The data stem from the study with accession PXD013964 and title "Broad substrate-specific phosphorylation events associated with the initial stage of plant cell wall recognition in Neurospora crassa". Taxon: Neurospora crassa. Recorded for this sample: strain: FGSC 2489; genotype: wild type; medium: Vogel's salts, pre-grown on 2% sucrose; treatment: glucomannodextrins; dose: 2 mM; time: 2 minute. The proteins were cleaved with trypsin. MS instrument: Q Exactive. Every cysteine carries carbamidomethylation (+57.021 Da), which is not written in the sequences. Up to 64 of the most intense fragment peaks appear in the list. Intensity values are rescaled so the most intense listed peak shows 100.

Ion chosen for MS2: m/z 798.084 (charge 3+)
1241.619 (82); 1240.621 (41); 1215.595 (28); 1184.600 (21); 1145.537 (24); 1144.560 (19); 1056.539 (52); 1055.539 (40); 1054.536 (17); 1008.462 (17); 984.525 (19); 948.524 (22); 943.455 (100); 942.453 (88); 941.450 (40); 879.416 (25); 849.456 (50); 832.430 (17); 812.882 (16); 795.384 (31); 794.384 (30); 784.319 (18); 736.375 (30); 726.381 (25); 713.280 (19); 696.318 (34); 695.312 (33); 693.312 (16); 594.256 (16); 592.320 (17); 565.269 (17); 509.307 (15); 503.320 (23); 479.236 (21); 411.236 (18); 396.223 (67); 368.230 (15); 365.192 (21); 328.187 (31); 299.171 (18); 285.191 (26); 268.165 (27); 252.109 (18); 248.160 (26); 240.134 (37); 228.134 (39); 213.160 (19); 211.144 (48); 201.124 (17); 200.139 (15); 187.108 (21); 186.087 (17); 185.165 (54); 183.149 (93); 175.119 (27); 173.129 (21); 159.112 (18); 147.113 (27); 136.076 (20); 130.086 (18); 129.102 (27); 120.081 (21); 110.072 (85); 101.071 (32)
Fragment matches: 175.119 is y1 | 594.256 is y4 | 693.312 is y5 | 879.416 is y7 | 1008.462 is y8 | 1145.537 is y9 | 812.882 is y13++ | 213.160 is b2 | 328.187 is b3 | 185.165 is a2 | 101.071 is Q immonium | 110.072 is H immonium
Top candidate: VLDVELVHTLQHESVVCCVR, high, 90%
Calculated mass: 2391.2039 Da
Measured neutral mass: 2391.230 Da